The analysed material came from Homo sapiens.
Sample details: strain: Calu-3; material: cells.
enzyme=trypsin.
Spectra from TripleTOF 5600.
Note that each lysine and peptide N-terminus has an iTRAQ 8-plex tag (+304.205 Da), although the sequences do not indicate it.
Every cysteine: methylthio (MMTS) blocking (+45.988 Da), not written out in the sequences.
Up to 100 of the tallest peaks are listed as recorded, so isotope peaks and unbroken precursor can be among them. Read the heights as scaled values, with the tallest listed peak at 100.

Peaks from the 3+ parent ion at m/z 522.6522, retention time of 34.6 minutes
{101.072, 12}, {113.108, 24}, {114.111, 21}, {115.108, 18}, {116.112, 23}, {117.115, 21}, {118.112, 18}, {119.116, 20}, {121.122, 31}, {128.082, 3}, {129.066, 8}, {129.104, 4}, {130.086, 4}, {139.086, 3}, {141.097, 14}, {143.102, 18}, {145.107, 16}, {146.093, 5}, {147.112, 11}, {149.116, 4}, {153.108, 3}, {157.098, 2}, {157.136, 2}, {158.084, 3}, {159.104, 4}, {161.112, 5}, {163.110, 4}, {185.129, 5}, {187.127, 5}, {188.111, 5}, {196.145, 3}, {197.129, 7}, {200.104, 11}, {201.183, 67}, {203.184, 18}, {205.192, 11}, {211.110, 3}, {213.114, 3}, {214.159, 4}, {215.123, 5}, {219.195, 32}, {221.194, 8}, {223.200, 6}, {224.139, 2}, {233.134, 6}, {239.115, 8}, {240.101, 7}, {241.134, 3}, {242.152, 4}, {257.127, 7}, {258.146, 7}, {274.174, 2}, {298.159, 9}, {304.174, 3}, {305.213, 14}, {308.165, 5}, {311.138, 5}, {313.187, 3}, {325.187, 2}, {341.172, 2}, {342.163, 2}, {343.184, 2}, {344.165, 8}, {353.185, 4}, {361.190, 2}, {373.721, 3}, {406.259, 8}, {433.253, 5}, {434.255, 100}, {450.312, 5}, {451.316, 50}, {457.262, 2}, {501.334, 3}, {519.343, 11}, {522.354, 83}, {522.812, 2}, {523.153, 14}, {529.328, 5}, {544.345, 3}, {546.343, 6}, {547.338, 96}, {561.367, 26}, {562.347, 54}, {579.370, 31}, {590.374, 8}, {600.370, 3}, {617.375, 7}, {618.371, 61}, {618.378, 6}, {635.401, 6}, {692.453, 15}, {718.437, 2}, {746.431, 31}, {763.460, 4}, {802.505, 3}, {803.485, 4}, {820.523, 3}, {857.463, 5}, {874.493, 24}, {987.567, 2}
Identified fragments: 434.26 [b1], 547.34 [b2], 618.37 [b3], 562.35 [y2-NH3], 451.32 [y1], 579.37 [y2], 746.43 [b4], 121.12 [reporter ion], 561.37 [y2-H2O], 874.49 [b5], 113.11 [reporter ion], 116.11 [reporter ion], 114.11 [reporter ion], 117.12 [reporter ion], 119.12 [reporter ion], 115.11 [reporter ion], 118.11 [reporter ion], 692.45 [y3], 305.21 [cleaved tag], 519.34 [a2], 200.10 [internal-AQ], 590.37 [a3], 406.26 [a1], 529.33 [b2-H2O], 185.13 [internal-LA], 857.46 [b5-NH3], 803.49 [y4-NH3], 600.37 [b3-H2O], 802.51 [y4-H2O], 820.52 [y4], 313.19 [internal-LAQ], 987.57 [b6], 718.44 [a4]
What it could be:
  ELAQQIQK, probability 0.99
Modified residues: only the fixed ones
Calculated monoisotopic mass: 1564.9398 Da
Precursor error: -3.2 ppm
Share of listed intensity explained: 58%
Backbone bonds with an ion: 7 of 7
Measured neutral mass: 1564.935 Da
Residues whose order the peaks leave open: none